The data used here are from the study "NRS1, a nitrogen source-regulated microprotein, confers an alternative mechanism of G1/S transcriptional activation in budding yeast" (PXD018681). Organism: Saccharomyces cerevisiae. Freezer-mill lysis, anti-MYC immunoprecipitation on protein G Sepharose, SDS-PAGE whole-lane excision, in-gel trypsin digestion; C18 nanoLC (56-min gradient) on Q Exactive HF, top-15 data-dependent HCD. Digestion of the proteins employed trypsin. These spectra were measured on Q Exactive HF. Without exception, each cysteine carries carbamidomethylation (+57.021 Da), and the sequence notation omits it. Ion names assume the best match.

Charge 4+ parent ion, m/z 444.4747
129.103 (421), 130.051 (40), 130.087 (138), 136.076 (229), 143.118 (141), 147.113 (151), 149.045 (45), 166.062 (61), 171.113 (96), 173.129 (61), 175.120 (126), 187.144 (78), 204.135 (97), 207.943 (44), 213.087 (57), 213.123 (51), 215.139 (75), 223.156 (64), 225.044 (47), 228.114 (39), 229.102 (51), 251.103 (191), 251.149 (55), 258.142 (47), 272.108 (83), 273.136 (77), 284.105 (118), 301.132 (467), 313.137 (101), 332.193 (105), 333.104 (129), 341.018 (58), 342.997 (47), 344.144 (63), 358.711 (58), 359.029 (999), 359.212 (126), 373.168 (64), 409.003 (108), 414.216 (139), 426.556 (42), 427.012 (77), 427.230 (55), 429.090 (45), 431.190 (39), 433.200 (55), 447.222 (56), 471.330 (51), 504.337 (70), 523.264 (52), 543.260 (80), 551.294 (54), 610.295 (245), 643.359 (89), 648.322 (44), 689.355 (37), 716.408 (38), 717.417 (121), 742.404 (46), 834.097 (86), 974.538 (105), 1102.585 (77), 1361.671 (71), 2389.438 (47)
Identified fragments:
y1-H2O+: 129.103
y1-NH3+: 130.087
imm. Y: 136.076
y1+: 147.113
y2-NH3+: 258.142
a2+: 273.136
b2+: 301.132
y3+: 332.193
b3+: 414.216
y4+: 447.222
b4+: 543.260
y9+: 974.538
y12+: 1361.671
Ranking:
1. YHIEEEGSRKVDGQK | near certain, 99%
Modified residues: none; Molecular formula: C75H119N23O27; Monoisotopic mass: 1773.8646 Da; Explained intensity: 31%; Stretches of unproven order: Y1-H2, G7-V11, G13-Q14